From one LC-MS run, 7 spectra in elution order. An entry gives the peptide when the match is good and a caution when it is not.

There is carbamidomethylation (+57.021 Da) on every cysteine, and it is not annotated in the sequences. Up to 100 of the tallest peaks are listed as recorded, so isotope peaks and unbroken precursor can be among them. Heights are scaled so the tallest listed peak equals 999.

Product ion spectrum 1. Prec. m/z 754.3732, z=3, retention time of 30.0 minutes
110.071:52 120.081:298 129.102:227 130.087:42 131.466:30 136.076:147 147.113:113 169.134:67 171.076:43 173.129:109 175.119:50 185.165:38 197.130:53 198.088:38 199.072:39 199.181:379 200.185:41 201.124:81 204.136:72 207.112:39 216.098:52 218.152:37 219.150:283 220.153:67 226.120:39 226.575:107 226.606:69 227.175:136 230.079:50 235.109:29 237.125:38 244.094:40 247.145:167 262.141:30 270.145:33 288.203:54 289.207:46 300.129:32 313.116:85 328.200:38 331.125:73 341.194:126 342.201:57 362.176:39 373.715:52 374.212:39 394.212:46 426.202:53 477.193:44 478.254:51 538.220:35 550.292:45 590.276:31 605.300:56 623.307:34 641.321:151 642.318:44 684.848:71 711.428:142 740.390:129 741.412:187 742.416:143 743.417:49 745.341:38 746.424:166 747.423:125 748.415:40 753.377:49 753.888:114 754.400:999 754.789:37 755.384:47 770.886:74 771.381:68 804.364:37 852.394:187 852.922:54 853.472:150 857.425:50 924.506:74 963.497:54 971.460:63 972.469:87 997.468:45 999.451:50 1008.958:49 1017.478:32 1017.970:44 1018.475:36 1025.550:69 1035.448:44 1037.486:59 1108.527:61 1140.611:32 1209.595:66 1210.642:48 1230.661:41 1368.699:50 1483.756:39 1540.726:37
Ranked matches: {"ILDNTYGN[Deamidated]GTANTALVYHHGK via the M+1 peak": "fairly confident"}
Modified residues: deamidation on N8; Precursor neutral mass: 2260.098 Da (M+1 peak); Order not fixed by the main ion series: D3-T5, G9-T10, A11-N12
Peaks accounted for: 147.113 y1, 204.136 y2, 341.194 y3, 478.254 y4, 641.321 y5, 740.390 y6, 853.472 y7, 924.506 y8, 1025.550 y9, 1210.642 y11, 1368.699 y13, 684.848 y13++, 1483.756 y14, 1540.726 y15, 770.886 y15++, 852.394 y16++, 1017.478 y19++, 227.175 b2, 129.102 y1-H2O, 130.087 y1-NH3, 362.176 y6-NH3++, 1008.958 y19-NH3++, 199.181 a2, 230.079 internal GN[Deamidated]G, 313.116 internal DNT-H2O, 331.125 internal DNT, 110.071 H immonium, 136.076 Y immonium, 200.185 a2 isotope, 342.201 y3 isotope, 771.381 y15++ isotope

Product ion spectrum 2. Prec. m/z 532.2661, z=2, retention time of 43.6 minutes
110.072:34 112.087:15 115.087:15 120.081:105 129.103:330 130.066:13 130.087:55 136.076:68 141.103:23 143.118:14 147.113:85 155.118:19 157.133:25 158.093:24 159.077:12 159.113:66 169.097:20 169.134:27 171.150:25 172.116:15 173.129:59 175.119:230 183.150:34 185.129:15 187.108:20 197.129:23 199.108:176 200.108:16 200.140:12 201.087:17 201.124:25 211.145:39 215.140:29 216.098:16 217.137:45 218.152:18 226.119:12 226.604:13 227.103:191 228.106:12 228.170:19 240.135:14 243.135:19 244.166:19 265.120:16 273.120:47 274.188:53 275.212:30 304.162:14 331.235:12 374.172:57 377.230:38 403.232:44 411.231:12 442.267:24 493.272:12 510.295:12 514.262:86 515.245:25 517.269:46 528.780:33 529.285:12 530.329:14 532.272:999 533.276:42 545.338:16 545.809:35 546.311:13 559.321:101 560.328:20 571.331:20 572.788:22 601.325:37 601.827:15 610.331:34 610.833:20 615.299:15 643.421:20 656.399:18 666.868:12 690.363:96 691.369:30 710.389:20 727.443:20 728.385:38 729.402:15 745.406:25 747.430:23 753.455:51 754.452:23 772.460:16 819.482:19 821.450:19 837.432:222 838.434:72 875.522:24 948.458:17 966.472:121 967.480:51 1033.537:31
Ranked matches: {"PEFMGVEVR": "confident"}
Modified residues: none; Precursor neutral mass: 1062.518 Da; Specificity: one end was not made by the enzyme; Order not fixed by the main ion series: G5-V6
Peaks accounted for: 175.119 y1, 274.188 y2, 403.232 y3, 559.321 y5, 690.363 y6, 837.432 y7, 966.472 y8, 227.103 b2, 374.172 b3, 158.093 y1-NH3, 948.458 y8-H2O, 199.108 a2, 112.087 R-NH3 immonium, 120.081 F immonium, 228.106 b2 isotope, 560.328 y5 isotope, 691.369 y6 isotope, 838.434 y7 isotope, 967.480 y8 isotope

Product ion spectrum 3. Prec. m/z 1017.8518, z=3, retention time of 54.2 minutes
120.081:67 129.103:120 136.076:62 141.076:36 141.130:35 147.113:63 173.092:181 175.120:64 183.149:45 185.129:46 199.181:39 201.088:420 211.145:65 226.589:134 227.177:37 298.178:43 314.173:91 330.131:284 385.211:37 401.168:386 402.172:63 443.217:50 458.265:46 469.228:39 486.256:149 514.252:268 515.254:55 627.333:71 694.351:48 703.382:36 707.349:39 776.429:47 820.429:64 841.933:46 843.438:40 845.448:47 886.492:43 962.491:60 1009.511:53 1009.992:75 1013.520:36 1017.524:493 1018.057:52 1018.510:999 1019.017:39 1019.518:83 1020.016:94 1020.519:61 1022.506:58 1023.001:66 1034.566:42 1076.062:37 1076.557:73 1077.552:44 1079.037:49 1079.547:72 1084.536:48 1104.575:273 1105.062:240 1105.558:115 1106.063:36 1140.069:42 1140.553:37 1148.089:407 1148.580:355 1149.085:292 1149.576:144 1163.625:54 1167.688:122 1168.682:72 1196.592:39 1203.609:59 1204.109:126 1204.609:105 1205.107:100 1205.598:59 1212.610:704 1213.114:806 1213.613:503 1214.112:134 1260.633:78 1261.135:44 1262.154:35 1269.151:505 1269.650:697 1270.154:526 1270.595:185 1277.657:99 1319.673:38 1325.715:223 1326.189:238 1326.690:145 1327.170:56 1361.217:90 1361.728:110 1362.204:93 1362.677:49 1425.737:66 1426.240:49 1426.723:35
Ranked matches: {"AEEALIESGLNYAIVRPGGMERPTDAYK via the M+1 peak": "confident"}
Modified residues: none; Precursor neutral mass: 3050.534 Da (M+1 peak); Order not fixed by the main ion series: A1-E2, Y12-A13, I14-R22, P23-Y27
Peaks accounted for: 147.113 y1, 694.351 y6, 845.448 y15++, 962.491 y17++, 1076.062 y19++, 1104.575 y20++, 1148.089 y21++, 1212.610 y22++, 1269.151 y23++, 1361.217 y25++, 1425.737 y26++, 201.088 b2, 330.131 b3, 401.168 b4, 514.252 b5, 627.333 b6, 1013.520 b10, 129.103 y1-H2O, 1203.609 y22-H2O++, 1204.109 y22-NH3++, 1260.633 y23-NH3++, 1327.170 b25-NH3++, 1362.204 b26-H2O++, 1362.677 b26-NH3++, 173.092 a2, 486.256 a5, 1017.524 prec+++, 185.129 internal AL, 199.181 internal LI-CO, 227.177 internal LI, 314.173 internal EAL, 443.217 internal EEAL, 136.076 Y immonium, 402.172 b4 isotope, 515.254 b5 isotope, 1076.557 y19++ isotope, 1204.609 y22-NH3++ isotope, 1205.107 y22-NH3++ 2nd isotope, 1213.114 y22++ isotope, 1213.613 y22++ 2nd isotope, 1214.112 y22++ 3rd isotope, 1261.135 y23-NH3++ isotope, 1269.650 y23++ isotope, 1270.154 y23++ 2nd isotope, 1361.728 y25++ isotope, 1426.240 y26++ isotope

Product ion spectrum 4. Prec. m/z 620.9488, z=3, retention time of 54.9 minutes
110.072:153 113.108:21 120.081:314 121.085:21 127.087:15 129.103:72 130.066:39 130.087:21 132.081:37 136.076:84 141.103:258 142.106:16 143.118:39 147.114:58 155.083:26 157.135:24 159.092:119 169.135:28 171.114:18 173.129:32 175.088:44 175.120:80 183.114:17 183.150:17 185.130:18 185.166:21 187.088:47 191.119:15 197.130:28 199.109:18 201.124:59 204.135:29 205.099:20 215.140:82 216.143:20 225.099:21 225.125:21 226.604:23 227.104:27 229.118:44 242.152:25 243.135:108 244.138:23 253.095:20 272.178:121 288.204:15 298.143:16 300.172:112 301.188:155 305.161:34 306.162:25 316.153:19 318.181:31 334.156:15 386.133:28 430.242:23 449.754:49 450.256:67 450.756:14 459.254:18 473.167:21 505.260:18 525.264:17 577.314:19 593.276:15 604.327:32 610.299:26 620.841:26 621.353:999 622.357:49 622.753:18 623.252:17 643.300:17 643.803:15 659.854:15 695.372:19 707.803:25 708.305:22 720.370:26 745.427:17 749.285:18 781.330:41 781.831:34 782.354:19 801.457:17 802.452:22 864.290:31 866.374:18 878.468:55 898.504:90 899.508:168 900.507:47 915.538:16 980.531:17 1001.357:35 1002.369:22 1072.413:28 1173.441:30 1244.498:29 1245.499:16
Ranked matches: {"IWFGIATAHDFESHDD": "fairly confident"}
Modified residues: none; Precursor neutral mass: 1859.825 Da; Specificity: one end was not made by the enzyme; Order not fixed by the main ion series: I1-W2, G4-I5, F11-E12, H14-D16
Peaks accounted for: 386.133 y3, 473.167 y4, 749.285 y6, 864.290 y7, 1001.357 y8, 1072.413 y9, 1173.441 y10, 1244.498 y11, 622.753 y11++, 707.803 y13++, 781.330 y14++, 300.172 b2, 272.178 a2, 242.152 internal GIA, 318.181 internal FGI, 110.072 H immonium, 120.081 F immonium, 159.092 W immonium, 121.085 F immonium isotope, 623.252 y11++ isotope, 708.305 y13++ isotope, 781.831 y14++ isotope, 1002.369 y8 isotope, 1245.499 y11 isotope

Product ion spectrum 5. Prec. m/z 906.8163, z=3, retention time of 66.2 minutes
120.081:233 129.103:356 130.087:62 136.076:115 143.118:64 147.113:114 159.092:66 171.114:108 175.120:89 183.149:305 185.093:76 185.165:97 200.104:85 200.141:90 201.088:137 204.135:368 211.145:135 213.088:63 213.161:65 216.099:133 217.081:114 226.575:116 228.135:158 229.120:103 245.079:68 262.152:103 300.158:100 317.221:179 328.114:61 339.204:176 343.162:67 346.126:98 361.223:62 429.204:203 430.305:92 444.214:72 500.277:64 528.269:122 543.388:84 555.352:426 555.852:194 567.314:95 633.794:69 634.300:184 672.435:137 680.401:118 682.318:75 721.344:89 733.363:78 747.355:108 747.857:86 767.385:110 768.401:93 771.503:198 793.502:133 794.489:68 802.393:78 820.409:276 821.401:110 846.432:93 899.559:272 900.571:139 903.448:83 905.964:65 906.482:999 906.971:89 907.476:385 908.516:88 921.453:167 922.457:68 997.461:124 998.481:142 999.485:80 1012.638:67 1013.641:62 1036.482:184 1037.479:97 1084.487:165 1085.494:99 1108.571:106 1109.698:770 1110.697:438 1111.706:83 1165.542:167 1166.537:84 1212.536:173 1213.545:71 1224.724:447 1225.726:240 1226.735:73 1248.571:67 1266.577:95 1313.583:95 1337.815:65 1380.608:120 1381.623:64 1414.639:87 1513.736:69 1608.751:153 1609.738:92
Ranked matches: {"KTSTTDSVTDETNLDPIQVELLLGK via the M+1 peak": "confident"}
Modified residues: none; Precursor neutral mass: 2717.427 Da (M+1 peak); Order not fixed by the main ion series: K1-S3, T4-D6
Peaks accounted for: 147.113 y1, 204.135 y2, 317.221 y3, 430.305 y4, 543.388 y5, 672.435 y6, 771.503 y7, 899.559 y8, 1012.638 y9, 1109.698 y10, 555.352 y10++, 1224.724 y11, 1337.815 y12, 159.092 b3++, 634.300 b6, 721.344 b7, 820.409 b8, 921.453 b9, 1036.482 b10, 1165.542 b11, 1266.577 b12, 633.794 b12++, 1380.608 b13, 747.355 b14++, 1608.751 b15, 129.103 y1-H2O, 130.087 y1-NH3, 300.158 b3-NH3, 802.393 b8-H2O, 903.448 b9-H2O, 1248.571 b12-H2O, 906.482 prec+++, 143.118 internal LG-CO, 171.114 internal LG, 183.149 internal PI-CO, 185.093 internal DP-CO, 200.141 internal NL-CO, 211.145 internal PI, 213.088 internal DP, 216.099 internal TN, 217.081 internal TD, 228.135 internal NL, 229.120 internal LD, 245.079 internal DE, 328.114 internal TDE-H2O, 339.204 internal PIQ, 343.162 internal NLD, 346.126 internal TDE, 444.214 internal TNLD, 567.314 internal PIQVE, 680.401 internal PIQVEL, 555.852 y10++ isotope, 747.857 b14++ isotope, 922.457 b9 isotope, 1013.641 y9 isotope, 1037.479 b10 isotope, 1110.697 y10 isotope, 1111.706 y10 2nd isotope, 1166.537 b11 isotope, 1225.726 y11 isotope, 1226.735 y11 2nd isotope

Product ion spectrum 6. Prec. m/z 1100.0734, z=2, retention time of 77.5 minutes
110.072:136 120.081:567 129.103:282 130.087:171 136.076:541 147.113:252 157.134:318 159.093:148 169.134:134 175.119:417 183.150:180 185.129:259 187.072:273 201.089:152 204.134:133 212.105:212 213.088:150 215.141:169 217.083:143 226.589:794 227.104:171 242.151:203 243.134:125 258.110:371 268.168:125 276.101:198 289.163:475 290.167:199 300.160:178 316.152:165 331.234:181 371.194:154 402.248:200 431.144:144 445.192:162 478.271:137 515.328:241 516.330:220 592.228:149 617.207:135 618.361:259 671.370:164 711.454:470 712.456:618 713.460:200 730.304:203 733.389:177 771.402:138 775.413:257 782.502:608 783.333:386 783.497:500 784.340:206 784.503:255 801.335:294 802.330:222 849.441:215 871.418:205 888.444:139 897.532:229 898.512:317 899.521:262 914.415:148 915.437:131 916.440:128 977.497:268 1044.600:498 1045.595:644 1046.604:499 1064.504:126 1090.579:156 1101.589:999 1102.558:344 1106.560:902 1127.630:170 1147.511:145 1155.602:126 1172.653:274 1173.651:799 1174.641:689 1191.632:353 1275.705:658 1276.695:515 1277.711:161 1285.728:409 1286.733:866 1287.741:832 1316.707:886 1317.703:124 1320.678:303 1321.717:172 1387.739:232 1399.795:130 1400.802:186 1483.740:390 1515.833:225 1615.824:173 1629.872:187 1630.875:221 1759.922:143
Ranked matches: {"ALGEAQ[Deamidated]DDILQFDAPVLINR": "leaning"}
Precursor neutral mass: 2198.132 Da
Peaks accounted for: 175.119 y1, 289.163 y2, 402.248 y3, 515.328 y4, 711.454 y6, 782.502 y7, 897.532 y8, 1044.600 y9, 1172.653 y10, 1285.728 y11, 185.129 b2, 242.151 b3, 371.194 b4, 801.335 b8, 914.415 b9, 1155.602 y10-NH3, 783.333 b8-H2O, 157.134 a2, 258.110 internal GEA, 268.168 internal APV, 431.144 internal AQ[Deamidated]DD, 120.081 F immonium, 290.167 y2 isotope, 784.340 b8-H2O isotope, 1045.595 y9 isotope, 1046.604 y9 2nd isotope

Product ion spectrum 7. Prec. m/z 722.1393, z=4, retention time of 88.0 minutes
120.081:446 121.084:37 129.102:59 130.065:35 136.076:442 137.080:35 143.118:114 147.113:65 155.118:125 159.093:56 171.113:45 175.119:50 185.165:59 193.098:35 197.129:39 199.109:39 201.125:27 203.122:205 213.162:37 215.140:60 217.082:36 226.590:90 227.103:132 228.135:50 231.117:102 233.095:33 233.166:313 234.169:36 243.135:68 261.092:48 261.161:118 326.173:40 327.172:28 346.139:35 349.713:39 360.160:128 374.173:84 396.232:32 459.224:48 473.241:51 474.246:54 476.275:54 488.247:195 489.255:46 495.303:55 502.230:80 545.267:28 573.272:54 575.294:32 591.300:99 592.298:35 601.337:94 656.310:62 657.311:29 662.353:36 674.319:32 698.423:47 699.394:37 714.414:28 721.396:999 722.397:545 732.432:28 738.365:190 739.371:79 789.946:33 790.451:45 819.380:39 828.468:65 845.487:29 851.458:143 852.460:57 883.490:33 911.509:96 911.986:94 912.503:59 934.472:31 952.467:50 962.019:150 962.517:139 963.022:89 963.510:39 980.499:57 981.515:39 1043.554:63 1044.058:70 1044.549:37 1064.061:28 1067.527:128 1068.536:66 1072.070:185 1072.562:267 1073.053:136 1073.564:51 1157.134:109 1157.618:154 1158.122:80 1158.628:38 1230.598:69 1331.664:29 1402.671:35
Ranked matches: {"VMELVGLGYTGWFVYRYLLFKSSR via the M+1 peak": "fairly confident"}
Modified residues: none; Precursor neutral mass: 2884.528 Da (M+1 peak); Order not fixed by the main ion series: V1-M2, V5-L7, G11-W12, F13-S23
Peaks accounted for: 175.119 y1, 789.946 y12++, 911.509 y14++, 962.019 y15++, 1043.554 y16++, 1072.070 y17++, 231.117 b2, 360.160 b3, 473.241 b4, 203.122 a2, 228.135 internal GLG, 374.173 internal MEL, 120.081 F immonium, 136.076 Y immonium, 159.093 W immonium, 121.084 F immonium isotope, 137.080 Y immonium isotope, 790.451 y12++ isotope, 962.517 y15++ isotope, 963.022 y15++ 2nd isotope, 1044.058 y16++ isotope, 1072.562 y17++ isotope

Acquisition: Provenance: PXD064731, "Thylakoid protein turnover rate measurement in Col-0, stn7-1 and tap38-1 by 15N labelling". The material is from Arabidopsis thaliana. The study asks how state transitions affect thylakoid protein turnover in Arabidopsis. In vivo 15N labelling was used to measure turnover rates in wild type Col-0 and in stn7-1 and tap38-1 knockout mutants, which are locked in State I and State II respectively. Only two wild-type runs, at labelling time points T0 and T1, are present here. Protease for the digest: trypsin. Precursors were fragmented using HCD; instrument: Orbitrap Exploris 240.